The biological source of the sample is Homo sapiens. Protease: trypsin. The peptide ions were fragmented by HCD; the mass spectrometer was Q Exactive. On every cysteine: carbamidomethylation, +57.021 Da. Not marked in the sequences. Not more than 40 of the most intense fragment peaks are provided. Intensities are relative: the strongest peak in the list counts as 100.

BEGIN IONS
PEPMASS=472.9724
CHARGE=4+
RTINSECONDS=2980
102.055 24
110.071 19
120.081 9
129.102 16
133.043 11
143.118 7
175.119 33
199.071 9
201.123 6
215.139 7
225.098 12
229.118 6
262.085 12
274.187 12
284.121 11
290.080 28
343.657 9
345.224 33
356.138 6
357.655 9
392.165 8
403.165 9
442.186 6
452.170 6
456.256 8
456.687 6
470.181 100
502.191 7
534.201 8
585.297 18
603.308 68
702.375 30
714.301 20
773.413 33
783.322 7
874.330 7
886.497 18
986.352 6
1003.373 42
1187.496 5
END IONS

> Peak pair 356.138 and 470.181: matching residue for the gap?
That is a gap of 114.043, so it matches asparagine (N) (residue mass 114.043).

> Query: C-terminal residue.
It is arginine (R).

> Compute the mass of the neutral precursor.
1887.860 Da, from (m/z − 1.00728) × 4.

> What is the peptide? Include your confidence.
HSMNPFCEIAVEEAVR (0.99)

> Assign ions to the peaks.
b4 = 470.181 | y5 = 603.308 | b8 = 1003.373 | y1 = 175.119 | y7 = 773.413 | y3 = 345.224 | y6 = 702.375 | int. CE = 290.080 | imm(E) = 102.055 | b6 = 714.301 | imm(H) = 110.071 | y5-H2O = 585.297 | y8 = 886.497 | y2 = 274.187 | int. CE-CO = 262.085 | b2 = 225.098 | b5(2+) = 284.121 | imm(C(cam)) = 133.043 | int. CEI = 403.165 | b6(2+) = 357.655 | imm(F) = 120.081 | y4-H2O = 456.256 | int. PFCE = 534.201 | b7 = 874.330 | b8(2+) = 502.191 | b8-NH3 = 986.352 | b4-H2O = 452.170 | b3 = 356.138 | int. VE-CO = 201.123 | a4 = 442.186 | int. VE = 229.118 | b10 = 1187.496

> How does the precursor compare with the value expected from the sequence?
Theoretical m/z 472.9725; mass error -0.1 ppm.

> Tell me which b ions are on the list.
b2, b3, b4, b5, b6, b7, b8 and b10.

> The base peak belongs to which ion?
The identity of the m/z 470.181 peak is b4: the first 4 residues (HSMN), charge 1+.